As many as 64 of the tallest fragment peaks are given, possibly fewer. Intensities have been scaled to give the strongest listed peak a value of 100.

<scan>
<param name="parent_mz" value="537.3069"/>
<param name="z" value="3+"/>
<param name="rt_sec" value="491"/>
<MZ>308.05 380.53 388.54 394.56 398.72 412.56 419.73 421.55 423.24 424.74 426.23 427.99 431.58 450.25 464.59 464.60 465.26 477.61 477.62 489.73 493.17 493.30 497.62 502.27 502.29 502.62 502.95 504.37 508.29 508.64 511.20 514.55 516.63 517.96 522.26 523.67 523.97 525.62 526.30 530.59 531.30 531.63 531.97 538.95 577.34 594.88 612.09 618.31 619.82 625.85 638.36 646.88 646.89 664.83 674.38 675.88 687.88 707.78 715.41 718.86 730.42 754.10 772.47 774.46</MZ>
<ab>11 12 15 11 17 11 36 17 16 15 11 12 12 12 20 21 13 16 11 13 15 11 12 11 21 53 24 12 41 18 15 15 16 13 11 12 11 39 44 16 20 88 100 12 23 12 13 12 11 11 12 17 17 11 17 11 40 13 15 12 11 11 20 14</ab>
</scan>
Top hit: YHRAPGRGQRLVLS (confidence 60%)
Observed mass: 1608.899 Da
Marked peaks: 419.73 [b7++], 493.30 [y9++], 531.30 [precursor-H2O+++], 531.63 [precursor-NH3+++], 531.97 [precursor-NH3+++ iso1], 577.34 [y11++], 646.88 [y12-NH3++], 687.88 [b12-NH3++], 715.41 [y13-NH3++], 772.47 [y7]

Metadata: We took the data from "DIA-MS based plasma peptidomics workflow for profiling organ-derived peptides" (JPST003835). The specimen is from Mus musculus. Recorded for this sample: material: kidney; extract: endogenous peptide extract. Digestion: none; peptides measured without protease treatment. Acquired on timsTOF HT.